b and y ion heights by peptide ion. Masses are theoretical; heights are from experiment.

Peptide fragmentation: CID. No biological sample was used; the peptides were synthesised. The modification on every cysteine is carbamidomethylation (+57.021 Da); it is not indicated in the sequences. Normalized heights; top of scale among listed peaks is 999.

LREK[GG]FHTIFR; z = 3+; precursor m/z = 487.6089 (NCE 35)
(175.119 50) = y1+
(270.192 40) = b2+
(321.190 20) = b4++
(322.187 90) = y2+
(337.193 130) = y5++
(394.724 40) = b5++
(399.235 120) = b3+
(410.727 20) = y6++
(435.271 250) = y3+
(463.254 999) = b6++
(513.778 110) = b7++
(531.796 60) = y7++
(536.319 619) = y4+
(570.320 50) = b8++
(596.317 30) = y8++
(641.373 80) = b4+
(643.854 100) = b9++
(673.378 140) = y5+
(674.368 100) = y9++
(788.441 160) = b5+
(820.446 20) = y6+

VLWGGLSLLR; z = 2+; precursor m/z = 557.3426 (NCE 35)
(175.119 20) = y1+
(213.160 190) = b2+
(288.203 50) = y2+
(399.239 90) = b3+
(401.287 60) = y3+
(451.266 999) = y8++
(456.261 130) = b4+
(488.319 170) = y4+
(507.808 80) = y9++
(513.282 30) = b5+
(601.403 50) = y5+
(626.366 120) = b6+
(658.425 190) = y6+
(713.398 40) = b7+
(715.446 390) = y7+
(826.482 30) = b8+
(901.525 989) = y8+
(939.566 50) = b9+
(1014.609 20) = y9+

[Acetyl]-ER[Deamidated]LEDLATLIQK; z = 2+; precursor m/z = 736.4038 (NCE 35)
(275.171 270) = y2+
(329.146 80) = b2+
(388.255 939) = y3+
(393.758 20) = y7++
(435.714 30) = b7++
(442.230 210) = b3+
(451.271 10) = y8++
(501.340 639) = y4+
(515.793 30) = y9++
(542.780 20) = b9++
(571.272 50) = b4+
(572.335 140) = y10++
(602.387 999) = y5+
(650.877 350) = y11++
(663.351 180) = b11++
(673.424 599) = y6+
(686.299 310) = b5+
(786.508 200) = y7+
(799.383 470) = b6+
(870.420 799) = b7+
(901.535 130) = y8+
(971.468 390) = b8+
(1030.578 460) = y9+
(1084.552 140) = b9+
(1143.662 130) = y10+
(1197.636 859) = b10+
(1300.747 50) = y11+
(1325.695 110) = b11+

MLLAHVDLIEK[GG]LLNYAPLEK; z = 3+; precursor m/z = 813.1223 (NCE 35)
(243.650 30) = y4++
(245.132 30) = b2+
(276.155 60) = y2+
(333.194 10) = b6++
(358.216 70) = b3+
(360.700 10) = y6++
(389.239 90) = y3+
(390.707 20) = b7++
(429.253 50) = b4+
(447.249 20) = b8++
(474.263 20) = y8++
(486.292 999) = y4+
(530.805 40) = y9++
(557.329 380) = y5+
(566.312 120) = b5+
(568.313 60) = b10++
(651.874 140) = y10++
(665.380 170) = b6+
(689.382 110) = b11++
(716.396 180) = y11++
(720.393 420) = y6+
(745.924 210) = b12++
(772.938 200) = y12++
(780.407 200) = b7+
(802.466 250) = b13++
(829.480 100) = y13++
(834.436 649) = y7+
(859.487 150) = b14++
(886.993 120) = y14++
(893.491 300) = b8+
(936.527 140) = y15++
(941.019 250) = b15++
(947.520 539) = y8+
(976.537 729) = b16++
(1005.057 350) = y16++
(1006.575 719) = b9+
(1025.064 100) = b17++
(1040.575 250) = y17++
(1060.604 220) = y9+
(1081.606 170) = b18++
(1097.118 440) = y18++
(1135.618 490) = b10+
(1146.127 120) = b19++
(1153.660 60) = y19++
(1302.742 20) = y10+
(1377.756 30) = b11+
(1490.840 10) = b12+

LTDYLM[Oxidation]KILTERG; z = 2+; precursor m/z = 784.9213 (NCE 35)
(361.183 10) = y3+
(462.231 60) = y4+
(482.268 30) = y8++
(493.229 20) = b4+
(575.315 130) = y5+
(606.313 20) = b5+
(620.342 80) = y10++
(669.355 10) = b11++
(677.855 60) = y11++
(688.399 90) = y6+
(728.379 70) = y12++
(747.405 40) = b12++
(753.349 999) = b6+
(816.494 80) = y7+
(881.444 20) = b7+
(963.529 70) = y8+
(994.528 40) = b8+
(1076.613 30) = y9+
(1107.612 30) = b9+

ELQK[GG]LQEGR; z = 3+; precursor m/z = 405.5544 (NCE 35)
(175.119 30) = y1+
(181.095 20) = y3++
(232.140 200) = y2+
(243.134 40) = b2+
(245.124 210) = y4++
(301.666 330) = y5++
(361.183 939) = y3+
(363.711 80) = b5++
(371.193 60) = b3+
(422.735 350) = y6++
(427.740 50) = b6++
(486.765 160) = y7++
(489.242 999) = y4+
(492.261 20) = b7++
(543.307 10) = y8++
(602.326 60) = y5+
(613.330 20) = b4+
(726.414 10) = b5+

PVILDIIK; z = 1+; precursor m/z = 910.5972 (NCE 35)
(310.213 130) = b3+
(373.281 50) = y3+
(423.297 160) = b4+
(488.308 120) = y4+
(538.324 999) = b5+
(601.392 140) = y5+
(651.408 899) = b6+
(714.476 140) = y6+
(764.492 280) = b7+
(813.544 10) = y7+

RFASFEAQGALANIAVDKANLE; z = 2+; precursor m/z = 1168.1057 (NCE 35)
(375.187 41) = y3+
(446.225 21) = y4+
(462.246 31) = b4+
(574.320 360) = y5+
(579.312 21) = y11++
(589.801 51) = b11++
(609.314 103) = b5+
(625.320 41) = b12++
(671.372 31) = y13++
(682.341 62) = b13++
(689.346 319) = y6+
(699.883 21) = y14++
(738.357 515) = b6+
(738.883 288) = b14++
(763.912 10) = y15++
(774.402 41) = b15++
(788.415 227) = y7+
(809.394 237) = b7+
(823.936 31) = b16++
(859.452 350) = y8+
(863.952 10) = y17++
(881.450 51) = b17++
(937.453 515) = b8+
(945.497 62) = b18++
(972.536 999) = y9+
(981.002 906) = y19++
(994.474 165) = b9+
(1016.521 51) = y20++
(1038.037 536) = b20++
(1065.511 536) = b10+
(1086.579 371) = y10+
(1094.579 824) = b21++
(1157.616 51) = y11+
(1178.595 453) = b11+
(1249.632 608) = b12+
(1270.700 134) = y12+
(1341.737 51) = y13+
(1363.675 422) = b13+
(1398.759 175) = y14+
(1476.759 896) = b14+
(1526.817 31) = y15+
(1547.797 608) = b15+
(1597.854 175) = y16+
(1646.865 803) = b16+
(1726.897 31) = y17+
(1761.892 639) = b17+
(1873.965 31) = y18+
(1889.987 31) = b18+
(1960.997 21) = y19+

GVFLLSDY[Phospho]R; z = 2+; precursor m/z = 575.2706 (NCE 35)
(304.166 180) = b3+
(417.250 260) = b4+
(418.149 160) = y2+
(497.226 410) = y7++
(530.334 669) = b5+
(533.176 200) = y3+
(546.760 20) = y8++
(617.366 130) = b6+
(620.208 999) = y4+
(732.393 70) = b7+
(733.292 480) = y5+
(846.376 180) = y6+
(975.422 20) = b8+
(993.444 40) = y7+

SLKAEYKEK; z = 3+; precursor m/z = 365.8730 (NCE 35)
(138.581 20) = y2++
(147.113 80) = y1+
(200.631 10) = b4++
(201.123 80) = b2+
(202.629 10) = y3++
(276.155 50) = y2+
(284.160 999) = y4++
(329.218 70) = b3+
(346.684 40) = b6++
(348.682 40) = y5++
(384.200 100) = y6++
(400.255 40) = b4+
(404.250 60) = y3+
(410.732 20) = b7++
(448.248 480) = y7++
(475.253 70) = b8++
(504.790 80) = y8++
(529.298 280) = b5+
(567.314 80) = y4+
(692.361 20) = b6+
(696.356 10) = y5+
(767.393 60) = y6+

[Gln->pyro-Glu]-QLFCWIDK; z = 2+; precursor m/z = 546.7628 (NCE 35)
(225.123 30) = b2+
(262.140 480) = y2+
(361.171 50) = y5++
(372.192 200) = b3+
(375.224 330) = y3+
(434.705 839) = y6++
(491.247 80) = y7++
(532.222 889) = b4+
(561.303 999) = y4+
(718.302 250) = b5+
(721.334 689) = y5+
(831.386 729) = b6+
(868.402 60) = y6+
(946.413 390) = b7+